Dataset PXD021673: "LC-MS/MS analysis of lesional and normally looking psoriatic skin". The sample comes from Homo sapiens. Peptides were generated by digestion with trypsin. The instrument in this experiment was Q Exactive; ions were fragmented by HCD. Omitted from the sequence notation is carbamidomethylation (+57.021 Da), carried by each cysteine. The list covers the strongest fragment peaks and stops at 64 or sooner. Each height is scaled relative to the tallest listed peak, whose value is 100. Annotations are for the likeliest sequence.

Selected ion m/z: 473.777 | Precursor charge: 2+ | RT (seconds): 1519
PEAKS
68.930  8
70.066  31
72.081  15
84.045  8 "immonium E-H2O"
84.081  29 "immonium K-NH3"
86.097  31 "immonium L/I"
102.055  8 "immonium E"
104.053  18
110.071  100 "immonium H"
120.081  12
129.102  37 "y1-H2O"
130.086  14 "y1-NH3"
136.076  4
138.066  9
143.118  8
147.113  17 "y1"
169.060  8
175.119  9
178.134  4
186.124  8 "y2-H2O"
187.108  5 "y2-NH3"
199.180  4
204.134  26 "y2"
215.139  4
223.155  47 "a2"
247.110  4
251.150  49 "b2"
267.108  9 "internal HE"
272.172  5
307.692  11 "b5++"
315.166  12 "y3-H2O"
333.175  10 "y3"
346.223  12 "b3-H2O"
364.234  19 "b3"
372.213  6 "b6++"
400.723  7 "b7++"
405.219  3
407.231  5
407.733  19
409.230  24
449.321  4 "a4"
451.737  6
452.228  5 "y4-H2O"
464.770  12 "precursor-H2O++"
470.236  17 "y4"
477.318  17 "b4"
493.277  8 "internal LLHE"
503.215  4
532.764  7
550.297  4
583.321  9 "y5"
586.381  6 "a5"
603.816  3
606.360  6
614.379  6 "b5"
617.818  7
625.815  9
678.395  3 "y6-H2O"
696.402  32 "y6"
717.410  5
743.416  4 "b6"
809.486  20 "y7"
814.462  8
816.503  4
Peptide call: HLLLHEGK
Est. probability: 0.99
Modifications: none
Share of listed intensity explained: 70%
Precursor neutral mass: 945.539 Da
Stretches of unproven order: none